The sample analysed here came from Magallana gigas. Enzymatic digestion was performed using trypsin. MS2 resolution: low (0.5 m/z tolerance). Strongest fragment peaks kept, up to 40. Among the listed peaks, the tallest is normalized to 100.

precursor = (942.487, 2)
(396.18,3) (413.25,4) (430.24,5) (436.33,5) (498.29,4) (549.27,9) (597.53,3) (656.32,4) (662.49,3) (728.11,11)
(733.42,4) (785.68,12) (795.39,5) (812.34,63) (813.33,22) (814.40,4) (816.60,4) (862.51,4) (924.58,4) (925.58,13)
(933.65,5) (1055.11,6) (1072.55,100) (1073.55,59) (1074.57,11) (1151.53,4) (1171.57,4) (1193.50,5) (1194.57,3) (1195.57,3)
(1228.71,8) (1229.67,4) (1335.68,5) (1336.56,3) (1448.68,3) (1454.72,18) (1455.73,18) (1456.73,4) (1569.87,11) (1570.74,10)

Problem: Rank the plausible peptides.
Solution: WQDPEGVPIEAIIFGGR [very high, 99%]

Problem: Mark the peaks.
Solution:
413.25  b3-17
430.24  b3
436.33  y4
549.27  y5
656.32  b5
662.49  y6
728.11  y14^2
733.42  y7
785.68  y15^2
795.39  b7-17
812.34  b7
813.33  b7 isotope
862.51  y8
933.65  precursor-18^2
1072.55  y10
1073.55  y10 isotope
1151.53  b10
1171.57  y11
1228.71  y12
1229.67  y12 isotope
1335.68  b12
1336.56  b12 isotope
1448.68  b13
1454.72  y14
1455.73  y14 isotope
1569.87  y15
1570.74  y15 isotope

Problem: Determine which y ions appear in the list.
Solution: y4, y5, y6, y7, y8, y10, y11, y12, y14 and y15.